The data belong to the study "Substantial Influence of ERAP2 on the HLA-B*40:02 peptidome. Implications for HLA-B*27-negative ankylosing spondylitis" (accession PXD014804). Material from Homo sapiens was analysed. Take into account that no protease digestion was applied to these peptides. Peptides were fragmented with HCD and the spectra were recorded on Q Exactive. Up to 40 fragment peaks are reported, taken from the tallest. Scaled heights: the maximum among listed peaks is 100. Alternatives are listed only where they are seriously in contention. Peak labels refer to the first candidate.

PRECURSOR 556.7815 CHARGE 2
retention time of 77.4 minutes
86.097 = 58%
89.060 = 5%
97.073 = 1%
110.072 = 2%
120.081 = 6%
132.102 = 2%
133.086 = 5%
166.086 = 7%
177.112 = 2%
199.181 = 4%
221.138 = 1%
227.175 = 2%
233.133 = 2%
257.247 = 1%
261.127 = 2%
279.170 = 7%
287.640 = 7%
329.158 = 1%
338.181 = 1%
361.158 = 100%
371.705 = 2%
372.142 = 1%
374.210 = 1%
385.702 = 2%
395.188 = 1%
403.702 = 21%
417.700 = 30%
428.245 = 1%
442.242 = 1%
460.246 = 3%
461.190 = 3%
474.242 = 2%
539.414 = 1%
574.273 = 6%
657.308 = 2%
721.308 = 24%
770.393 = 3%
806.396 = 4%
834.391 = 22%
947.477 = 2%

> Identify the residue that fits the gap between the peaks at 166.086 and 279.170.
For a gap of 113.084, the match is leucine or isoleucine (L/I), with residue mass 113.084.

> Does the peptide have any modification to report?
Yes (oxidation on M6).

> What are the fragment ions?
166.086 y1 +F
279.170 y2 +I
461.190 b4
574.273 b5 +L
287.640 b5^2
721.308 b6 +M(+15.99)
361.158 b6^2
834.391 b7 +I
417.700 b7^2
947.477 b8 +I
474.242 b8^2
372.142 b3-H2O
657.308 b6-CH4SO
770.393 b7-CH4SO
806.396 a7
199.181 internal II-CO
227.175 internal II
233.133 internal LM(+15.99)-CO
261.127 internal LM(+15.99)
374.210 internal LM(+15.99)I
86.097 imm. L/I
110.072 imm. H
120.081 imm. F

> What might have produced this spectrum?
HDHALM(+15.99)IIF - high

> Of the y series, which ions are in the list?
y1 and y2.

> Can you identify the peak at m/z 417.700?
m/z 417.700, ion b7^2, the first 7 residues (HDHALMI), charge 2+.

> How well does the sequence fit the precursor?
Expected m/z 556.7815; deviation 0.0 ppm.